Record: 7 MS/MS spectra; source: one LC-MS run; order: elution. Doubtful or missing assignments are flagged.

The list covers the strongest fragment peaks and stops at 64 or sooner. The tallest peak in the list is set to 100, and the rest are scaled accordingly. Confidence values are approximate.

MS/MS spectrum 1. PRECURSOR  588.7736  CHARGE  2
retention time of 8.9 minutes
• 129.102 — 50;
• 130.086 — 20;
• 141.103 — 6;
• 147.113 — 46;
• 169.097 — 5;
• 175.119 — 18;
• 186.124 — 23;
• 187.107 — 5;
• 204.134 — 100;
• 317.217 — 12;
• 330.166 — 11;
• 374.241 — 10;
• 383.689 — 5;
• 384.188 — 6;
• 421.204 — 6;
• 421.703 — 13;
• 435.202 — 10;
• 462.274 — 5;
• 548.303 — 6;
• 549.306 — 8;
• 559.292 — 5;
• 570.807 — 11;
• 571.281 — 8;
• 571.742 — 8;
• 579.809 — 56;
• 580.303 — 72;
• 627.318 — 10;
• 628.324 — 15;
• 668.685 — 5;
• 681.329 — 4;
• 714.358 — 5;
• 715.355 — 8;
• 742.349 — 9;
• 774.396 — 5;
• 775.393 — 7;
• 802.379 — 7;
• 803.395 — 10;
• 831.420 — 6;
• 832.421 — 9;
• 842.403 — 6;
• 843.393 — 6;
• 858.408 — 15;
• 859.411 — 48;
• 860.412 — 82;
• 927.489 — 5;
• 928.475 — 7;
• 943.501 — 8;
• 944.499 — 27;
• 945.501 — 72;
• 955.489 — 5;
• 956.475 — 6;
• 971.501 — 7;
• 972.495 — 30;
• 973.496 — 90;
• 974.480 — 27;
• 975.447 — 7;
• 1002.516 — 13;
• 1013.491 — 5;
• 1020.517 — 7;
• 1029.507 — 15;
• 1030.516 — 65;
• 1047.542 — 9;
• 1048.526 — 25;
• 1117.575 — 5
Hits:
  GQGVERDMER (85%)
Bond coverage: 3 of 9
Peak assignments:
• 129.102 — 50 <n/a>;
• 130.086 — 20 <n/a>;
• 141.103 — 6 <n/a>;
• 147.113 — 46 <n/a>;
• 169.097 — 5 <n/a>;
• 175.119 — 18 <y(1)>;
• 186.124 — 23 <n/a>;
• 187.107 — 5 <n/a>;
• 204.134 — 100 <n/a>;
• 317.217 — 12 <n/a>;
• 330.166 — 11 <n/a>;
• 374.241 — 10 <n/a>;
• 383.689 — 5 <n/a>;
• 384.188 — 6 <n/a>;
• 421.204 — 6 <n/a>;
• 421.703 — 13 <n/a>;
• 435.202 — 10 <y(3)>;
• 462.274 — 5 <n/a>;
• 548.303 — 6 <n/a>;
• 549.306 — 8 <n/a>;
• 559.292 — 5 <n/a>;
• 570.807 — 11 <n/a>;
• 571.281 — 8 <n/a>;
• 571.742 — 8 <n/a>;
• 579.809 — 56 <n/a>;
• 580.303 — 72 <n/a>;
• 627.318 — 10 <b(6)>;
• 628.324 — 15 <n/a>;
• 668.685 — 5 <n/a>;
• 681.329 — 4 <n/a>;
• 714.358 — 5 <a(7)>;
• 715.355 — 8 <n/a>;
• 742.349 — 9 <b(7)>;
• 774.396 — 5 <n/a>;
• 775.393 — 7 <n/a>;
• 802.379 — 7 <n/a>;
• 803.395 — 10 <n/a>;
• 831.420 — 6 <n/a>;
• 832.421 — 9 <n/a>;
• 842.403 — 6 <n/a>;
• 843.393 — 6 <n/a>;
• 858.408 — 15 <n/a>;
• 859.411 — 48 <n/a>;
• 860.412 — 82 <n/a>;
• 927.489 — 5 <n/a>;
• 928.475 — 7 <n/a>;
• 943.501 — 8 <n/a>;
• 944.499 — 27 <n/a>;
• 945.501 — 72 <n/a>;
• 955.489 — 5 <n/a>;
• 956.475 — 6 <n/a>;
• 971.501 — 7 <n/a>;
• 972.495 — 30 <n/a>;
• 973.496 — 90 <n/a>;
• 974.480 — 27 <n/a>;
• 975.447 — 7 <n/a>;
• 1002.516 — 13 <n/a>;
• 1013.491 — 5 <n/a>;
• 1020.517 — 7 <n/a>;
• 1029.507 — 15 <n/a>;
• 1030.516 — 65 <n/a>;
• 1047.542 — 9 <n/a>;
• 1048.526 — 25 <n/a>;
• 1117.575 — 5 <n/a>

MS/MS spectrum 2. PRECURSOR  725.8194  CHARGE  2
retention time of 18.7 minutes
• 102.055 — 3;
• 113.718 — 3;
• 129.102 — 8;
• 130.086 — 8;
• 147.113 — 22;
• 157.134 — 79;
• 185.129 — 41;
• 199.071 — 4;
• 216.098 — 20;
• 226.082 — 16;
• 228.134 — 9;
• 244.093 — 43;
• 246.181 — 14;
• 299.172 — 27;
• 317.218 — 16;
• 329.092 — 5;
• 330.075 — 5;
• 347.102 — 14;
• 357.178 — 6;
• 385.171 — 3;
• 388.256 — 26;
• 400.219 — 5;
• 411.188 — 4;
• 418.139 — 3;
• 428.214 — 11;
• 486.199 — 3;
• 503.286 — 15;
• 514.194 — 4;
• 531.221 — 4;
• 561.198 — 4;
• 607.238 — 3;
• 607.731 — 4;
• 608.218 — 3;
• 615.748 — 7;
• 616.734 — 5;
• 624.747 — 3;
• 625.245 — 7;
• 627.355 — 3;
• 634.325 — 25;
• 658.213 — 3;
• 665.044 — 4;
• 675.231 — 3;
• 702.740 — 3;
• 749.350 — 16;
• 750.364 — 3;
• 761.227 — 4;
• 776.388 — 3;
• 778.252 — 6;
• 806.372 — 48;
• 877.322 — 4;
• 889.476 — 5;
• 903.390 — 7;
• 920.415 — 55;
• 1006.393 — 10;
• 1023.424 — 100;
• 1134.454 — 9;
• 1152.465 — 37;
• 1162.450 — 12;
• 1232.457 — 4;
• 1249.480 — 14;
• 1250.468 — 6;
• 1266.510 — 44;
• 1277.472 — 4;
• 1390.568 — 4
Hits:
  ALNECNGDMDAAVK (99%)
Bond coverage: 12 of 13
Peak assignments:
• 102.055 — 3 <imm. E>;
• 113.718 — 3 <n/a>;
• 129.102 — 8 <y(1)-H2O>;
• 130.086 — 8 <y(1)-NH3>;
• 147.113 — 22 <y(1)>;
• 157.134 — 79 <a(2)>;
• 185.129 — 41 <b(2)>;
• 199.071 — 4 <n/a>;
• 216.098 — 20 <internal-NE-CO>;
• 226.082 — 16 <internal-NE-H2O>;
• 228.134 — 9 <internal-LN>;
• 244.093 — 43 <internal-NE>;
• 246.181 — 14 <y(2)>;
• 299.172 — 27 <b(3)>;
• 317.218 — 16 <y(3)>;
• 329.092 — 5 <internal-NEC-H2O>;
• 330.075 — 5 <n/a>;
• 347.102 — 14 <internal-NEC>;
• 357.178 — 6 <internal-LNE>;
• 385.171 — 3 <n/a>;
• 388.256 — 26 <y(4)>;
• 400.219 — 5 <a(4)>;
• 411.188 — 4 <b(4)-NH3>;
• 418.139 — 3 <internal-NGDM>;
• 428.214 — 11 <b(4)>;
• 486.199 — 3 <n/a>;
• 503.286 — 15 <y(5)>;
• 514.194 — 4 <b(5)-NH3>;
• 531.221 — 4 <b(5)>;
• 561.198 — 4 <n/a>;
• 607.238 — 3 <n/a>;
• 607.731 — 4 <n/a>;
• 608.218 — 3 <n/a>;
• 615.748 — 7 <n/a>;
• 616.734 — 5 <n/a>;
• 624.747 — 3 <y(12)-H2O 2+>;
• 625.245 — 7 <y(12)-NH3 2+>;
• 627.355 — 3 <n/a>;
• 634.325 — 25 <y(6)>;
• 658.213 — 3 <n/a>;
• 665.044 — 4 <n/a>;
• 675.231 — 3 <n/a>;
• 702.740 — 3 <n/a>;
• 749.350 — 16 <y(7)>;
• 750.364 — 3 <n/a>;
• 761.227 — 4 <n/a>;
• 776.388 — 3 <n/a>;
• 778.252 — 6 <n/a>;
• 806.372 — 48 <y(8)>;
• 877.322 — 4 <n/a>;
• 889.476 — 5 <n/a>;
• 903.390 — 7 <y(9)-NH3>;
• 920.415 — 55 <y(9)>;
• 1006.393 — 10 <y(10)-NH3>;
• 1023.424 — 100 <y(10)>;
• 1134.454 — 9 <y(11)-H2O>;
• 1152.465 — 37 <y(11)>;
• 1162.450 — 12 <n/a>;
• 1232.457 — 4 <n/a>;
• 1249.480 — 14 <y(12)-NH3>;
• 1250.468 — 6 <n/a>;
• 1266.510 — 44 <y(12)>;
• 1277.472 — 4 <n/a>;
• 1390.568 — 4 <n/a>

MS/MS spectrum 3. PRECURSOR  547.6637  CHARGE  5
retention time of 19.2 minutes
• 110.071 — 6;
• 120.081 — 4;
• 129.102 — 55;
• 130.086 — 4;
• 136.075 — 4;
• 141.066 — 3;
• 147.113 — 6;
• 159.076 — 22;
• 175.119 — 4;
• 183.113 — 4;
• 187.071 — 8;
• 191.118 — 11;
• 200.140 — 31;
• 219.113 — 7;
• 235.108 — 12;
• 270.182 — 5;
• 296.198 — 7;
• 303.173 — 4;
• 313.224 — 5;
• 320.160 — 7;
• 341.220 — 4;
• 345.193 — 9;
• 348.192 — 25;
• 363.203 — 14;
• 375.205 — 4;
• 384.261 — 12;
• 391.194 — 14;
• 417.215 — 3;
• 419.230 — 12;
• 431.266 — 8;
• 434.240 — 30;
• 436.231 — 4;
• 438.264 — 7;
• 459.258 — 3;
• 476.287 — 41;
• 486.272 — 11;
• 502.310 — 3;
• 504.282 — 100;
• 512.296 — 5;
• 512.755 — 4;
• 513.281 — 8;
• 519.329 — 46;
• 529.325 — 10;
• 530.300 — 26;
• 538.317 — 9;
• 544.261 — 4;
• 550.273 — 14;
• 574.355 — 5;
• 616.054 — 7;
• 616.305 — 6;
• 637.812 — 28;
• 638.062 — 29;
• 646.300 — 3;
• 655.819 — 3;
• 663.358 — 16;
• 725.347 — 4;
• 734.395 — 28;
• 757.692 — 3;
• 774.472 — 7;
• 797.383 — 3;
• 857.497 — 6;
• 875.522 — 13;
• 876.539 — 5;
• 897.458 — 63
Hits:
  DASGYRTEKLGKDGWDVSHQEPMK (60%)
Peak assignments:
• 110.071 — 6 <imm. H>;
• 120.081 — 4 <n/a>;
• 129.102 — 55 <y(1)-H2O>;
• 130.086 — 4 <y(1)-NH3>;
• 136.075 — 4 <imm. Y>;
• 141.066 — 3 <n/a>;
• 147.113 — 6 <y(1)>;
• 159.076 — 22 <a(2)>;
• 175.119 — 4 <n/a>;
• 183.113 — 4 <n/a>;
• 187.071 — 8 <b(2)>;
• 191.118 — 11 <n/a>;
• 200.140 — 31 <n/a>;
• 219.113 — 7 <n/a>;
• 235.108 — 12 <n/a>;
• 270.182 — 5 <n/a>;
• 296.198 — 7 <n/a>;
• 303.173 — 4 <n/a>;
• 313.224 — 5 <n/a>;
• 320.160 — 7 <n/a>;
• 341.220 — 4 <n/a>;
• 345.193 — 9 <n/a>;
• 348.192 — 25 <n/a>;
• 363.203 — 14 <n/a>;
• 375.205 — 4 <y(3)>;
• 384.261 — 12 <n/a>;
• 391.194 — 14 <n/a>;
• 417.215 — 3 <n/a>;
• 419.230 — 12 <n/a>;
• 431.266 — 8 <n/a>;
• 434.240 — 30 <n/a>;
• 436.231 — 4 <b(12) 3+>;
• 438.264 — 7 <n/a>;
• 459.258 — 3 <n/a>;
• 476.287 — 41 <n/a>;
• 486.272 — 11 <n/a>;
• 502.310 — 3 <n/a>;
• 504.282 — 100 <n/a>;
• 512.296 — 5 <n/a>;
• 512.755 — 4 <n/a>;
• 513.281 — 8 <n/a>;
• 519.329 — 46 <n/a>;
• 529.325 — 10 <n/a>;
• 530.300 — 26 <n/a>;
• 538.317 — 9 <n/a>;
• 544.261 — 4 <precursor-NH3 5+>;
• 550.273 — 14 <n/a>;
• 574.355 — 5 <n/a>;
• 616.054 — 7 <n/a>;
• 616.305 — 6 <n/a>;
• 637.812 — 28 <n/a>;
• 638.062 — 29 <n/a>;
• 646.300 — 3 <n/a>;
• 655.819 — 3 <n/a>;
• 663.358 — 16 <n/a>;
• 725.347 — 4 <n/a>;
• 734.395 — 28 <n/a>;
• 757.692 — 3 <n/a>;
• 774.472 — 7 <n/a>;
• 797.383 — 3 <n/a>;
• 857.497 — 6 <n/a>;
• 875.522 — 13 <n/a>;
• 876.539 — 5 <n/a>;
• 897.458 — 63 <n/a>

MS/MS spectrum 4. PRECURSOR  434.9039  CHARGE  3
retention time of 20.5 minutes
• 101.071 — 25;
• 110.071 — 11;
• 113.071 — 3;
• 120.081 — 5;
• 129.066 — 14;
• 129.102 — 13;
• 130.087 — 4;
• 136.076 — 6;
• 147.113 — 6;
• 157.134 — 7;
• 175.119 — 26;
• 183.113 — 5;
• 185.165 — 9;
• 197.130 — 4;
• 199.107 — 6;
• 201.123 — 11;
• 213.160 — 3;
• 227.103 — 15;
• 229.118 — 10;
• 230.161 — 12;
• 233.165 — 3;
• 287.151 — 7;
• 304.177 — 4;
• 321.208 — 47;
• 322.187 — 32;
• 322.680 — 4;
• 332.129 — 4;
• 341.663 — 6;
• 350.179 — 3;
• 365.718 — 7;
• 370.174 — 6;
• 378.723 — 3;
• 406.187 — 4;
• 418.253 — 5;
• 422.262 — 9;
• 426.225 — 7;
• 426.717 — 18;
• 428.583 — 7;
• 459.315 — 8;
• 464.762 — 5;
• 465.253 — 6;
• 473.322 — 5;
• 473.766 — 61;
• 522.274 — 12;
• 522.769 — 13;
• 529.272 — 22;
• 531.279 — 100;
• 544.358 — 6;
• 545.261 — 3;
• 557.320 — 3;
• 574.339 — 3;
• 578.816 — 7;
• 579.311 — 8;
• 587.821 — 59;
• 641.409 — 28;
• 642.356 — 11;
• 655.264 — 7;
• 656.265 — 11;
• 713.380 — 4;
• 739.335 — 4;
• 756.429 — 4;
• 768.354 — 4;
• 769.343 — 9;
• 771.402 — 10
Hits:
  GALDCLGVDKRR (99%)
Bond coverage: 8 of 11
Peak assignments:
• 101.071 — 25 <a(2)>;
• 110.071 — 11 <n/a>;
• 113.071 — 3 <n/a>;
• 120.081 — 5 <n/a>;
• 129.066 — 14 <b(2)>;
• 129.102 — 13 <n/a>;
• 130.087 — 4 <n/a>;
• 136.076 — 6 <n/a>;
• 147.113 — 6 <n/a>;
• 157.134 — 7 <n/a>;
• 175.119 — 26 <y(1)>;
• 183.113 — 5 <n/a>;
• 185.165 — 9 <n/a>;
• 197.130 — 4 <n/a>;
• 199.107 — 6 <n/a>;
• 201.123 — 11 <internal-LD-CO>;
• 213.160 — 3 <n/a>;
• 227.103 — 15 <n/a>;
• 229.118 — 10 <internal-LD>;
• 230.161 — 12 <y(3) 2+>;
• 233.165 — 3 <n/a>;
• 287.151 — 7 <n/a>;
• 304.177 — 4 <n/a>;
• 321.208 — 47 <n/a>;
• 322.187 — 32 <n/a>;
• 322.680 — 4 <n/a>;
• 332.129 — 4 <internal-LDC>;
• 341.663 — 6 <n/a>;
• 350.179 — 3 <n/a>;
• 365.718 — 7 <y(6) 2+>;
• 370.174 — 6 <n/a>;
• 378.723 — 3 <n/a>;
• 406.187 — 4 <n/a>;
• 418.253 — 5 <n/a>;
• 422.262 — 9 <y(7) 2+>;
• 426.225 — 7 <n/a>;
• 426.717 — 18 <n/a>;
• 428.583 — 7 <n/a>;
• 459.315 — 8 <y(3)>;
• 464.762 — 5 <y(8)-H2O 2+>;
• 465.253 — 6 <y(8)-NH3 2+>;
• 473.322 — 5 <n/a>;
• 473.766 — 61 <y(8) 2+>;
• 522.274 — 12 <y(9)-H2O 2+>;
• 522.769 — 13 <y(9)-NH3 2+>;
• 529.272 — 22 <n/a>;
• 531.279 — 100 <y(9) 2+>;
• 544.358 — 6 <n/a>;
• 545.261 — 3 <n/a>;
• 557.320 — 3 <y(4)-NH3>;
• 574.339 — 3 <y(4)>;
• 578.816 — 7 <y(10)-H2O 2+>;
• 579.311 — 8 <y(10)-NH3 2+>;
• 587.821 — 59 <y(10) 2+>;
• 641.409 — 28 <n/a>;
• 642.356 — 11 <n/a>;
• 655.264 — 7 <n/a>;
• 656.265 — 11 <n/a>;
• 713.380 — 4 <n/a>;
• 739.335 — 4 <n/a>;
• 756.429 — 4 <n/a>;
• 768.354 — 4 <n/a>;
• 769.343 — 9 <n/a>;
• 771.402 — 10 <n/a>

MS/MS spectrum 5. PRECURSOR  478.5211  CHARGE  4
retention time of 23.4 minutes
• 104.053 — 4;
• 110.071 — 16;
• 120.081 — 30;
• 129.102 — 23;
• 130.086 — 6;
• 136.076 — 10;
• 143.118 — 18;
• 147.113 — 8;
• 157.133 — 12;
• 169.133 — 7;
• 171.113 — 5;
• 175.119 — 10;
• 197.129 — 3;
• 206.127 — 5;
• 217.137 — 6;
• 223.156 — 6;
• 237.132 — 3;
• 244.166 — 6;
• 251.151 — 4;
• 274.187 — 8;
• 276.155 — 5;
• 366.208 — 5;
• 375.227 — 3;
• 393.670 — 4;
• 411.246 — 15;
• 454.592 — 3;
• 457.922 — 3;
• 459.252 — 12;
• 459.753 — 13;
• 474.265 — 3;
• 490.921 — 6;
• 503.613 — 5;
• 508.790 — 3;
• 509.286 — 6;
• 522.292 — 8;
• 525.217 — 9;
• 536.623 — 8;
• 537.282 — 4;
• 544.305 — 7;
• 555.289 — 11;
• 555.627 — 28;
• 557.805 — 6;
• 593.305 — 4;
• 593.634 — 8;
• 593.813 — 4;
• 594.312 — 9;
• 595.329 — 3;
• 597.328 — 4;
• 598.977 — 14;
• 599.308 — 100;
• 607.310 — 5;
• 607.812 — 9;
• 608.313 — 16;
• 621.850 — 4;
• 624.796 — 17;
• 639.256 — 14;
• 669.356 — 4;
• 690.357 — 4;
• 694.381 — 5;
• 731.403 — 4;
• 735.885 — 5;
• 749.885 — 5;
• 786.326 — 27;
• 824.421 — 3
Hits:
  HLKLRDTYSKFFVEK (99%)
Bond coverage: 7 of 14
Peak assignments:
• 104.053 — 4 <n/a>;
• 110.071 — 16 <imm. H>;
• 120.081 — 30 <imm. F>;
• 129.102 — 23 <y(1)-H2O>;
• 130.086 — 6 <y(1)-NH3>;
• 136.076 — 10 <imm. Y>;
• 143.118 — 18 <n/a>;
• 147.113 — 8 <y(1)>;
• 157.133 — 12 <n/a>;
• 169.133 — 7 <n/a>;
• 171.113 — 5 <n/a>;
• 175.119 — 10 <n/a>;
• 197.129 — 3 <n/a>;
• 206.127 — 5 <n/a>;
• 217.137 — 6 <n/a>;
• 223.156 — 6 <a(2)>;
• 237.132 — 3 <n/a>;
• 244.166 — 6 <n/a>;
• 251.151 — 4 <b(2)>;
• 274.187 — 8 <n/a>;
• 276.155 — 5 <y(2)>;
• 366.208 — 5 <n/a>;
• 375.227 — 3 <y(3)>;
• 393.670 — 4 <n/a>;
• 411.246 — 15 <n/a>;
• 454.592 — 3 <n/a>;
• 457.922 — 3 <n/a>;
• 459.252 — 12 <n/a>;
• 459.753 — 13 <n/a>;
• 474.265 — 3 <precursor-NH3 4+>;
• 490.921 — 6 <n/a>;
• 503.613 — 5 <n/a>;
• 508.790 — 3 <n/a>;
• 509.286 — 6 <n/a>;
• 522.292 — 8 <y(4)>;
• 525.217 — 9 <n/a>;
• 536.623 — 8 <n/a>;
• 537.282 — 4 <n/a>;
• 544.305 — 7 <n/a>;
• 555.289 — 11 <n/a>;
• 555.627 — 28 <n/a>;
• 557.805 — 6 <b(9) 2+>;
• 593.305 — 4 <n/a>;
• 593.634 — 8 <n/a>;
• 593.813 — 4 <n/a>;
• 594.312 — 9 <n/a>;
• 595.329 — 3 <n/a>;
• 597.328 — 4 <n/a>;
• 598.977 — 14 <n/a>;
• 599.308 — 100 <n/a>;
• 607.310 — 5 <n/a>;
• 607.812 — 9 <n/a>;
• 608.313 — 16 <n/a>;
• 621.850 — 4 <b(10) 2+>;
• 624.796 — 17 <n/a>;
• 639.256 — 14 <n/a>;
• 669.356 — 4 <y(5)>;
• 690.357 — 4 <n/a>;
• 694.381 — 5 <n/a>;
• 731.403 — 4 <n/a>;
• 735.885 — 5 <n/a>;
• 749.885 — 5 <n/a>;
• 786.326 — 27 <n/a>;
• 824.421 — 3 <n/a>

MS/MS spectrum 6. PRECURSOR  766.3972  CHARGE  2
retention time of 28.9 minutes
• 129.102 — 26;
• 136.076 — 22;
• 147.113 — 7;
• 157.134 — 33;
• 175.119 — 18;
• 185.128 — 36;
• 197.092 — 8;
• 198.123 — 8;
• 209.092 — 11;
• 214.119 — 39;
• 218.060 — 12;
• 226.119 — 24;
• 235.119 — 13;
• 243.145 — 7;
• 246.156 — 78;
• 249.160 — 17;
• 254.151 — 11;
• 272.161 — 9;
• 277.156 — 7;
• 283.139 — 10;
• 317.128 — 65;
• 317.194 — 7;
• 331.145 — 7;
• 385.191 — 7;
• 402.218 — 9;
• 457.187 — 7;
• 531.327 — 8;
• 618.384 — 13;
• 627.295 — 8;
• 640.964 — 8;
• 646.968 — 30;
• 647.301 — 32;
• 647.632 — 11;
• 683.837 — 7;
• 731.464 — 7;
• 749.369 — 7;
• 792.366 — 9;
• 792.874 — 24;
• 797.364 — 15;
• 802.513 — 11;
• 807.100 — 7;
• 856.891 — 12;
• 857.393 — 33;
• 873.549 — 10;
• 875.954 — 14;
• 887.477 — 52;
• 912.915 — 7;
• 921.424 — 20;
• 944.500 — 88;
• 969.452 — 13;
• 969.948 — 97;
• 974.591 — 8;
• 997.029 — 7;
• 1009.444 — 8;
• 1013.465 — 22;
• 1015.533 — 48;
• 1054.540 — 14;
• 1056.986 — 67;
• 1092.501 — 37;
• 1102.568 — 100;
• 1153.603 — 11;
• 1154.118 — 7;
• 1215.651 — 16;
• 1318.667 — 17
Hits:
  VNCISAGPMQTLAAR (90%)
Bond coverage: 10 of 14
Peak assignments:
• 129.102 — 26 <n/a>;
• 136.076 — 22 <n/a>;
• 147.113 — 7 <n/a>;
• 157.134 — 33 <n/a>;
• 175.119 — 18 <y(1)>;
• 185.128 — 36 <n/a>;
• 197.092 — 8 <b(2)-NH3>;
• 198.123 — 8 <n/a>;
• 209.092 — 11 <n/a>;
• 214.119 — 39 <b(2)>;
• 218.060 — 12 <n/a>;
• 226.119 — 24 <internal-AGP>;
• 235.119 — 13 <n/a>;
• 243.145 — 7 <n/a>;
• 246.156 — 78 <y(2)>;
• 249.160 — 17 <n/a>;
• 254.151 — 11 <internal-ISA-H2O>;
• 272.161 — 9 <internal-ISA>;
• 277.156 — 7 <n/a>;
• 283.139 — 10 <n/a>;
• 317.128 — 65 <b(3)>;
• 317.194 — 7 <y(3)>;
• 331.145 — 7 <internal-NCI>;
• 385.191 — 7 <n/a>;
• 402.218 — 9 <n/a>;
• 457.187 — 7 <n/a>;
• 531.327 — 8 <y(5)>;
• 618.384 — 13 <n/a>;
• 627.295 — 8 <b(7)-H2O>;
• 640.964 — 8 <n/a>;
• 646.968 — 30 <n/a>;
• 647.301 — 32 <n/a>;
• 647.632 — 11 <n/a>;
• 683.837 — 7 <n/a>;
• 731.464 — 7 <n/a>;
• 749.369 — 7 <n/a>;
• 792.366 — 9 <n/a>;
• 792.874 — 24 <n/a>;
• 797.364 — 15 <n/a>;
• 802.513 — 11 <n/a>;
• 807.100 — 7 <n/a>;
• 856.891 — 12 <n/a>;
• 857.393 — 33 <n/a>;
• 873.549 — 10 <n/a>;
• 875.954 — 14 <n/a>;
• 887.477 — 52 <y(8)>;
• 912.915 — 7 <n/a>;
• 921.424 — 20 <n/a>;
• 944.500 — 88 <y(9)>;
• 969.452 — 13 <n/a>;
• 969.948 — 97 <n/a>;
• 974.591 — 8 <n/a>;
• 997.029 — 7 <n/a>;
• 1009.444 — 8 <n/a>;
• 1013.465 — 22 <n/a>;
• 1015.533 — 48 <y(10)>;
• 1054.540 — 14 <n/a>;
• 1056.986 — 67 <n/a>;
• 1092.501 — 37 <n/a>;
• 1102.568 — 100 <y(11)>;
• 1153.603 — 11 <n/a>;
• 1154.118 — 7 <n/a>;
• 1215.651 — 16 <y(12)>;
• 1318.667 — 17 <y(13)>

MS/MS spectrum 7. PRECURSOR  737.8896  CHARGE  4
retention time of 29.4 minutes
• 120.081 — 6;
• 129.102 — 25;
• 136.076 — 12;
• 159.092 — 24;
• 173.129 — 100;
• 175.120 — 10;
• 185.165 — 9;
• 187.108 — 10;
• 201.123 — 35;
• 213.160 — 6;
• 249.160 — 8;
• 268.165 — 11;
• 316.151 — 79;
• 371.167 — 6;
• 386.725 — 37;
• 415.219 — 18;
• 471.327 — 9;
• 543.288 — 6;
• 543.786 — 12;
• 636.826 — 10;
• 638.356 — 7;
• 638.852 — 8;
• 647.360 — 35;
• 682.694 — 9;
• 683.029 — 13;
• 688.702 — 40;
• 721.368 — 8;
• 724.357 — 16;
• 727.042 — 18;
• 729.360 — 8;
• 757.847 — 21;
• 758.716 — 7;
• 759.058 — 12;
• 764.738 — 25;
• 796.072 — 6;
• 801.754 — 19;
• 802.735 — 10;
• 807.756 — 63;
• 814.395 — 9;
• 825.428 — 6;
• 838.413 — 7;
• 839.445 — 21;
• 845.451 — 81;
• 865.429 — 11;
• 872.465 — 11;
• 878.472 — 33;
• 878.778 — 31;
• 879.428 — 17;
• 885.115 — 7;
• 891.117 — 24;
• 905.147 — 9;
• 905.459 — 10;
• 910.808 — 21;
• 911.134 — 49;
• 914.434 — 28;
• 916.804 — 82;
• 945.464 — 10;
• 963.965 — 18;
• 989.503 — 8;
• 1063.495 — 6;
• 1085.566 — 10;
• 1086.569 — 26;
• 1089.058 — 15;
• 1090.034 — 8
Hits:
  SLDVLEIDGASNRGIDHIRDLRDNVR (90%)
Bond coverage: 10 of 25
Peak assignments:
• 120.081 — 6 <n/a>;
• 129.102 — 25 <n/a>;
• 136.076 — 12 <n/a>;
• 159.092 — 24 <n/a>;
• 173.129 — 100 <a(2)>;
• 175.120 — 10 <y(1)>;
• 185.165 — 9 <internal-VL-CO>;
• 187.108 — 10 <n/a>;
• 201.123 — 35 <b(2)>;
• 213.160 — 6 <internal-VL>;
• 249.160 — 8 <n/a>;
• 268.165 — 11 <n/a>;
• 316.151 — 79 <b(3)>;
• 371.167 — 6 <n/a>;
• 386.725 — 37 <y(6) 2+>;
• 415.219 — 18 <b(4)>;
• 471.327 — 9 <n/a>;
• 543.288 — 6 <n/a>;
• 543.786 — 12 <n/a>;
• 636.826 — 10 <n/a>;
• 638.356 — 7 <y(10)-H2O 2+>;
• 638.852 — 8 <y(10)-NH3 2+>;
• 647.360 — 35 <y(10) 2+>;
• 682.694 — 9 <n/a>;
• 683.029 — 13 <n/a>;
• 688.702 — 40 <y(18) 3+>;
• 721.368 — 8 <n/a>;
• 724.357 — 16 <n/a>;
• 727.042 — 18 <y(19) 3+>;
• 729.360 — 8 <n/a>;
• 757.847 — 21 <n/a>;
• 758.716 — 7 <n/a>;
• 759.058 — 12 <n/a>;
• 764.738 — 25 <y(20) 3+>;
• 796.072 — 6 <n/a>;
• 801.754 — 19 <n/a>;
• 802.735 — 10 <n/a>;
• 807.756 — 63 <y(21) 3+>;
• 814.395 — 9 <n/a>;
• 825.428 — 6 <n/a>;
• 838.413 — 7 <n/a>;
• 839.445 — 21 <n/a>;
• 845.451 — 81 <y(22) 3+>;
• 865.429 — 11 <n/a>;
• 872.465 — 11 <n/a>;
• 878.472 — 33 <y(23) 3+>;
• 878.778 — 31 <n/a>;
• 879.428 — 17 <n/a>;
• 885.115 — 7 <n/a>;
• 891.117 — 24 <n/a>;
• 905.147 — 9 <n/a>;
• 905.459 — 10 <n/a>;
• 910.808 — 21 <n/a>;
• 911.134 — 49 <n/a>;
• 914.434 — 28 <n/a>;
• 916.804 — 82 <y(24) 3+>;
• 945.464 — 10 <n/a>;
• 963.965 — 18 <n/a>;
• 989.503 — 8 <n/a>;
• 1063.495 — 6 <n/a>;
• 1085.566 — 10 <n/a>;
• 1086.569 — 26 <n/a>;
• 1089.058 — 15 <b(20) 2+>;
• 1090.034 — 8 <n/a>

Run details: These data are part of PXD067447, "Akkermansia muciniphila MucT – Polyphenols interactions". Sample organism: Akkermansia muciniphila ATCC BAA-835. Recorded for this sample: strain: MucT (ATCC BAA-835); material: cells; medium: basal medium; treatment: vehicle control; time: 12 h. The digest was prepared with trypsin. The mass spectrometer used was Orbitrap Exploris 480, with HCD as the fragmentation method.